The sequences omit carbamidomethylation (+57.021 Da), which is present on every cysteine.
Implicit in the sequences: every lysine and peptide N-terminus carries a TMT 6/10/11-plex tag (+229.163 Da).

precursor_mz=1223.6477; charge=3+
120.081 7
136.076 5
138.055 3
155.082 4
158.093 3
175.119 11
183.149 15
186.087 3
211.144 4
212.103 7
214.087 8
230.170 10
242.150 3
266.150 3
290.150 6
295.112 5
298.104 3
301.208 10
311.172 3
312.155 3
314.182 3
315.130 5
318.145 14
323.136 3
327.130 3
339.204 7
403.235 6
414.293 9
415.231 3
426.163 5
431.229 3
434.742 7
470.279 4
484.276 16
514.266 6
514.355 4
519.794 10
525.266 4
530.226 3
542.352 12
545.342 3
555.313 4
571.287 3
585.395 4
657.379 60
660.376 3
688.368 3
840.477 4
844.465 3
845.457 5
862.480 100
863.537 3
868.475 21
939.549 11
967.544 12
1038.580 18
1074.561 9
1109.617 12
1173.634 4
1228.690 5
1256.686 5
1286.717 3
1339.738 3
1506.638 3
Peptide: ALQDPNVAAFM(+15.99)VEPIQGEAGVIVPDPGYLTGVR
Probability: 0.90
Mods: oxidation on M11
Share of listed intensity explained: 82%
Bond coverage: 15 of 32
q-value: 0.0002
Species: Rattus norvegicus
Stretches of unproven order: P5-N6, M11-V21, P24-D25, P26-Y28, L29-V32
Peak assignments: 175.119 is y1 +R, 545.342 is y5, 862.480 is y8 +PGY, 1074.561 is y10 +PD, 1173.634 is y11 +V, 1286.717 is y12 +I, 301.208 is b1 +A, 414.293 is b2 +L, 542.352 is b3 +Q, 657.379 is b4 +D, 868.475 is b6 +PN, 967.544 is b7 +V, 1038.580 is b8 +A, 1109.617 is b9 +A, 1256.686 is b10 +F, 158.093 is y1-NH3, 314.182 is y3-NH3, 415.231 is y4-NH3, 844.465 is y8-H2O, 845.457 is y8-NH3, 514.355 is a3, 840.477 is a6, 939.549 is a7, 1228.690 is a10, 155.082 is internal PG, 183.149 is internal PI-CO, 186.087 is internal QG, 211.144 is internal PI, 212.103 is internal PN, 242.150 is internal LQ, 290.150 is internal AAF, 295.112 is internal FM(+15.99), 311.172 is internal PNV, 312.155 is internal VPD, 315.130 is internal QGE, 318.145 is internal PGY, 327.130 is internal DPN, 339.204 is internal PIQ, 431.229 is internal PGYL, 525.266 is internal PIQGE, 530.226 is internal PDPGY, 120.081 is Imm-F, 136.076 is Imm-Y, 230.170 is whole tag

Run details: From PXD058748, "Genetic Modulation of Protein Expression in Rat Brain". Organism(s): Rattus norvegicus. Conditions of this sample: material: whole brain. The peptides come from proteins digested with trypsin. Fragmentation was carried out by HCD, with Orbitrap Fusion as the instrument.